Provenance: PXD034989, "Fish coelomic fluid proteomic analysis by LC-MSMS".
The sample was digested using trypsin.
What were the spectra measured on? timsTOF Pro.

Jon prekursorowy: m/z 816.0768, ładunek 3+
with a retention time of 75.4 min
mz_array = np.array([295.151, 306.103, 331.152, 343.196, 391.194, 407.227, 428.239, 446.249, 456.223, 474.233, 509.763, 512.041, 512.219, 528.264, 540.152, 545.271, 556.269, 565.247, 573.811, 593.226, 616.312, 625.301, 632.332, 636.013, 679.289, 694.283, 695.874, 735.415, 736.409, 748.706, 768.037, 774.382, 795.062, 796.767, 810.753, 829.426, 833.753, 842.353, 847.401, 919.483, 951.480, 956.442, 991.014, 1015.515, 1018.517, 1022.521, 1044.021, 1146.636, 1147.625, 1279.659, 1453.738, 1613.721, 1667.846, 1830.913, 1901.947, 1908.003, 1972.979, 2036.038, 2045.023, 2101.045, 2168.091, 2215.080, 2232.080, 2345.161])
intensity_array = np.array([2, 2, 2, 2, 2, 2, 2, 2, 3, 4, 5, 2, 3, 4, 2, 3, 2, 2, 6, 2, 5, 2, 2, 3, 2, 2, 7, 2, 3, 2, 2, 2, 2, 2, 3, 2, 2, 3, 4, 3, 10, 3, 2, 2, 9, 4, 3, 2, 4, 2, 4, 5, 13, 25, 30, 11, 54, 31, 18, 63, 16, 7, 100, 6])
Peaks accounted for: [(407.23, "y3"), (735.42, "y7"), (1018.52, "y10"), (509.76, "y10^2+"), (573.81, "y11^2+"), (695.87, "y13^2+"), (1667.85, "y15"), (1830.91, "y16"), (1901.95, "y17"), (951.48, "y17^2+"), (1972.98, "y18"), (1022.52, "y19^2+"), (2101.05, "y20"), (2232.08, "y21"), (2345.16, "y22"), (474.23, "b5"), (545.27, "b6"), (616.31, "b7"), (919.48, "y17-CH4SO^2+"), (2168.09, "y21-CH4SO"), (2215.08, "y21-NH3"), (456.22, "b5-H2O"), (847.40, "b16-H2O^2+"), (391.19, "int. NYI")]
Sequence: TLMGAAAYNYIMKPADSGALIM[Oxidation]K
ID confidence: 99%
Chemical formula: C108H176N26O32S3; Calculated mass: 2445.2106 Da; Precursor error: -0.8 ppm; Matched intensity: 72%; Cleavages seen: 13 of 22; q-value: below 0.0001; Precursor neutral mass: 2445.209 Da